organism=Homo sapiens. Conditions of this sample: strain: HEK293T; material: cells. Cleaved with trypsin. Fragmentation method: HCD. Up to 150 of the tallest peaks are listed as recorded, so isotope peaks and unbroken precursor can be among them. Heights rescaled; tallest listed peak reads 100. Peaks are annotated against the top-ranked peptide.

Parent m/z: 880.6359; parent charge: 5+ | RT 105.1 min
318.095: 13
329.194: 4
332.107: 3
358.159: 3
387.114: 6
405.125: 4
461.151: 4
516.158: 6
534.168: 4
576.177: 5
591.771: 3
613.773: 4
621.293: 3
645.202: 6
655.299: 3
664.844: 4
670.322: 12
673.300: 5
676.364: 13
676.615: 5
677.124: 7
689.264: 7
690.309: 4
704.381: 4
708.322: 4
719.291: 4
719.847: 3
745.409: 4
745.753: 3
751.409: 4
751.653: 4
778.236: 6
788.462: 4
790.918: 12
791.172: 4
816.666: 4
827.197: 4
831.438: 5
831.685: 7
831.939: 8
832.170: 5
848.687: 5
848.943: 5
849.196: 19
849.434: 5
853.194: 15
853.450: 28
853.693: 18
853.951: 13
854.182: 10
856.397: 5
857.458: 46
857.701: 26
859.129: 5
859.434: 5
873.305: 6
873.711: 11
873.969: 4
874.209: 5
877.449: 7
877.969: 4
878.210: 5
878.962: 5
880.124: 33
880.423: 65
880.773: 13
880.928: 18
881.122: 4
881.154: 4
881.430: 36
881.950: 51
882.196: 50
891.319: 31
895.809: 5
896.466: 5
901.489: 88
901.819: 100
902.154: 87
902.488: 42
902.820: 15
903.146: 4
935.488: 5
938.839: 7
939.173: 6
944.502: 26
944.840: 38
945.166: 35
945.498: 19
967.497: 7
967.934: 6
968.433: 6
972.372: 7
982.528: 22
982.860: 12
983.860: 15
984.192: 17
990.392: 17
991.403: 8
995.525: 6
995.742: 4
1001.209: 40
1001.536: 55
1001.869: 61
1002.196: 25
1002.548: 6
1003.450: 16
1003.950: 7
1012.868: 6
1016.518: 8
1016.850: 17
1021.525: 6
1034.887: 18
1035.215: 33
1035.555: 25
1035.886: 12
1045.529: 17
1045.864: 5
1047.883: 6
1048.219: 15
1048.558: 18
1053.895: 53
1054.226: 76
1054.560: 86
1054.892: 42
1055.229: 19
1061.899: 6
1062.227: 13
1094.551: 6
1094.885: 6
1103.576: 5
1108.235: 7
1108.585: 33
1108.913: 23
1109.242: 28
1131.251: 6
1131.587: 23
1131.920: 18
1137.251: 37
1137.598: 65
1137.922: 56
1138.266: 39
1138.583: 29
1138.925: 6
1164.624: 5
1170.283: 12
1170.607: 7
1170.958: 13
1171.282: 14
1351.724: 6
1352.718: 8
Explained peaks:
b3 318.095
internal DSE 332.107
internal EDL 358.159
b4-H2O 387.114
b4 405.125
internal DSEE 461.151
b5-H2O 516.158
b5 534.168
b6-H2O 645.202
y11++ 664.844
y19+++ 745.409
b7 778.236
y21+++ 831.438
y7-H2O 857.458
b8-H2O 873.305
b8 891.319
y23+++ 901.489
y23+++ M+1 901.819
y23+++ M+2 902.154
y23+++ M+3 902.488
y24+++ 944.502
y24+++ M+1 944.840
y24+++ M+2 945.166
y24+++ M+3 945.498
b9-H2O 972.372
b9 990.392
b9 M+1 991.403
y26+++ 1001.209
y26+++ M+1 1001.536
y26+++ M+2 1001.869
y26+++ M+3 1002.196
y27+++ 1034.887
y27+++ M+1 1035.215
y27+++ M+2 1035.555
y27+++ M+3 1035.886
y28+++ 1053.895
y28+++ M+1 1054.226
y28+++ M+2 1054.560
y28+++ M+3 1054.892
b30+++ 1094.551
b30+++ M+1 1094.885
y29+++ 1108.235
y30+++ 1137.251
y31+++ 1170.283
y31+++ M+1 1170.607
y23++ 1351.724
Best match: DSDSEEDLVSYGTGLEPLEEGERPKKPIPLQDQTVRDEK
Confidence: probable, 90%
PTMs: none | Explained intensity: 49% | Taxon: Homo sapiens | Measured neutral mass: 4398.143 Da